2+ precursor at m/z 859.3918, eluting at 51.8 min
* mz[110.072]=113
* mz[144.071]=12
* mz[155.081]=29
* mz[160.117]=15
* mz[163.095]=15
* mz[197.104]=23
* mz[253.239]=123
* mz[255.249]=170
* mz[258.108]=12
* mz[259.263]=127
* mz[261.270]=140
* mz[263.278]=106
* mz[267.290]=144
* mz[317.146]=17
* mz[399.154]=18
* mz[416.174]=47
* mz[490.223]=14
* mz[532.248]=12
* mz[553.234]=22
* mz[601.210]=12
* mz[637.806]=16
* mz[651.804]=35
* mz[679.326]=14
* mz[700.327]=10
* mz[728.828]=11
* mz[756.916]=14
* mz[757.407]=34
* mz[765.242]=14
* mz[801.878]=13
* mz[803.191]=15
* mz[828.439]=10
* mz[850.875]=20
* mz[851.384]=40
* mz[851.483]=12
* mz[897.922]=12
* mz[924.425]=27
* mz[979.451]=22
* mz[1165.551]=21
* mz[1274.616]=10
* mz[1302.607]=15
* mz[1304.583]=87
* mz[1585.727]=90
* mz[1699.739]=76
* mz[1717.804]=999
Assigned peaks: 110.072 = imm. H; 1585.727 = b12; 416.174 = y4; 851.384 = parent-NH3++ iso1; 651.804 = b9++; 924.425 = y9; 979.451 = b6; 553.234 = y5; 1165.551 = b8; 850.875 = parent-NH3++; 399.154 = y4-NH3; 1302.607 = b9; 1274.616 = a9; 700.327 = b10++
Proposed peptide: [TMTpro]-DC[Carbamidomethyl]VDQGVSHPGEN
Estimated probability: 85%
Mods: a TMTpro tag on the N-terminus and carbamidomethylation on C2
Formula: C63[13C]7H109N19[15N]2O27S
Precursor error: -0.4 ppm
Explained intensity: 18%
Bond coverage: 6 of 12
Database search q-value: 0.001
Precursor neutral mass: 1716.769 Da
Specificity: one end was not made by the enzyme
Residues whose order the peaks leave open: D1-D4, Q5-G6, V7-S8, G11-E12

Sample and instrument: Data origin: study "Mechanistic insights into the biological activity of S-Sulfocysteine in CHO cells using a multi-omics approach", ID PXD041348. The sample material stems from Cricetulus griseus. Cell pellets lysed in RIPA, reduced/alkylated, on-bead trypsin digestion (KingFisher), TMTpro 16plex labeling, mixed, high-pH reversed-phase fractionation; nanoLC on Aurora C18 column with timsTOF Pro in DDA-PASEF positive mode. Conditions of this sample: run type: fraction series; strain: CHO-K1 GS; material: cells; extract: tryptic peptides, high pH reversed-phase fraction; fraction: fraction 1. The protease used was trypsin. MS used: timsTOF Pro.